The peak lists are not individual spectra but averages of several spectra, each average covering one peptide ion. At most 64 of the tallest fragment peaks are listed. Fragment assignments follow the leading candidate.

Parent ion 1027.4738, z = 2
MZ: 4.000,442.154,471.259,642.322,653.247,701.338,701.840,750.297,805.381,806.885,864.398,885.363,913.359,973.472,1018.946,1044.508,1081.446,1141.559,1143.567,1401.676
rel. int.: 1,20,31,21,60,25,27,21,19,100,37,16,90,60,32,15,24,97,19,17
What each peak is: 806.885: y_16++ | 1141.559: y_12 | 913.359: b_7 | 653.247: b_5 | 973.472: y_10 | 864.398: y_17++ | 1018.946: p-NH3++ | 471.259: y_5 | 701.840: y_14++ 13C | 701.338: y_14++ | 1081.446: b_9 | 642.322: y_7 | 750.297: b_6 | 442.154: b_3 | 805.381: y_8 | 1401.676: y_14 | 885.363: a_7 | 1044.508: y_11
Likeliest peptide: YYDPNPYPAPAYGNPGAAR
How sure: confident
Theoretical neutral mass: 2052.9330 Da; Share of listed intensity explained: 97%; Order not shown by the fragments: P4-N5, P10-A11, G13-N14, P15-R19

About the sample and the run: This one is from Zea mays. Fragmentation method: CID.